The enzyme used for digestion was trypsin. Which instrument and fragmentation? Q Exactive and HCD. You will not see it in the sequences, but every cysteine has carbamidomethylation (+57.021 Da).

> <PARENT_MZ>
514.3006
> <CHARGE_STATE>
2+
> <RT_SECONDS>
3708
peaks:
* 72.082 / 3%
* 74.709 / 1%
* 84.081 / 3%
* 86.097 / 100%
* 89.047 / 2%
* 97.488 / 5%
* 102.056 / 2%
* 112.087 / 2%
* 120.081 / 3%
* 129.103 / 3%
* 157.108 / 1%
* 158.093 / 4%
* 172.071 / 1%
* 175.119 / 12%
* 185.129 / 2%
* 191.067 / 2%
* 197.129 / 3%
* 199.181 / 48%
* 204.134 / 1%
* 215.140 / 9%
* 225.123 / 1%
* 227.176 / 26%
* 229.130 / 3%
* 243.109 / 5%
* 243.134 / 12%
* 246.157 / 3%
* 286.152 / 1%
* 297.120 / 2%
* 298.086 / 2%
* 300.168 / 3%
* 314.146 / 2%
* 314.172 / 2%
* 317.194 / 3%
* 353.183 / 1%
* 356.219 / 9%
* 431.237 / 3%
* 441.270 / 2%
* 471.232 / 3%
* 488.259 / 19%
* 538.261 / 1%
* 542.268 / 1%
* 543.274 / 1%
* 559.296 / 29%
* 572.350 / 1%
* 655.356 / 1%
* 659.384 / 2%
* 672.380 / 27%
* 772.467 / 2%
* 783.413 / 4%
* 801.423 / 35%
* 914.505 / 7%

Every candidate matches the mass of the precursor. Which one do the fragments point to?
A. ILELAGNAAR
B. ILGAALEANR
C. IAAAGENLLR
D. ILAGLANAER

The answer is A, ILELAGNAAR.

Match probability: 0.99
What each peak is: 86.097 immonium L/I, 102.056 immonium E, 112.087 immonium R-NH3, 157.108 y1-H2O, 158.093 y1-NH3, 172.071 internal GN, 175.119 y1, 185.129 internal LA, 199.181 a2, 215.140 internal LE-CO, 225.123 internal LE-H2O, 227.176 b2, 229.130 y2-NH3, 243.109 internal AGN, 243.134 internal LE, 246.157 y2, 300.168 y3-NH3, 314.146 internal AGNA, 314.172 internal ELA, 317.194 y3, 356.219 b3, 431.237 y4, 471.232 y5-NH3, 488.259 y5, 542.268 y6-NH3, 559.296 y6, 655.356 y7-NH3, 672.380 y7, 783.413 y8-H2O, 801.423 y8, 914.505 y9